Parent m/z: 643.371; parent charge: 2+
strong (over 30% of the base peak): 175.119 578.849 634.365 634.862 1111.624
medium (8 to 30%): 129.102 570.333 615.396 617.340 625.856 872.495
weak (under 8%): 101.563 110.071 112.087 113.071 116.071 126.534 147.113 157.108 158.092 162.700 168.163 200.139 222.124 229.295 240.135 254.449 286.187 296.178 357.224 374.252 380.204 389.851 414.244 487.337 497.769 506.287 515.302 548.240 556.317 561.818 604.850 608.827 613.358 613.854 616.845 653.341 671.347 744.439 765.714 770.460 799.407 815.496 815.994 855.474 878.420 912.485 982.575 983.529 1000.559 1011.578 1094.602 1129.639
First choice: EKRQEQIAKR
Confidence: very high, 99%
Calculated monoisotopic mass: 1284.7262 Da
Intensity explained: 78%
Protein match: Small ribosomal subunit protein eS6 (RPS6, P62753)
Location: 222-231
Taxon: Homo sapiens
Order not shown by the fragments: K2-R3
Fragment assignments: 578.85: y9^2+ | 634.86: precursor-17^2+ | 175.12: y1 | 634.37: precursor-18^2+ | 1111.62: b9 | 872.50: y7 | 615.40: y5 | 570.33: y9-17^2+ | 671.35: b5 | 983.53: b8 | 240.14: b2-18 | 112.09: imm R-17 | 374.25: y3 | 414.24: b3 | 744.44: y6 | 1094.60: b9-17 | 912.49: b7 | 855.47: y7-17 | 799.41: b6 | 1011.58: y8-17 | 357.22: y3-17 | 200.14: AK internal | 158.09: y1-17 | 286.19: y2-17 | 556.32: b9^2+ | 506.29: y8-17^2+ | 653.34: b5-18 | 157.11: y1-18 | 487.34: y4

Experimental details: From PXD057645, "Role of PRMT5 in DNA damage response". This sample is of Homo sapiens origin. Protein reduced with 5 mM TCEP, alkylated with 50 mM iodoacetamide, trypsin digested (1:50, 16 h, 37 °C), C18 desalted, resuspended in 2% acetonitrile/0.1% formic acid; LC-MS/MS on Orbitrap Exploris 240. Proteolysis: trypsin. The instrument in this experiment was Orbitrap Exploris 240; ions were fragmented by HCD.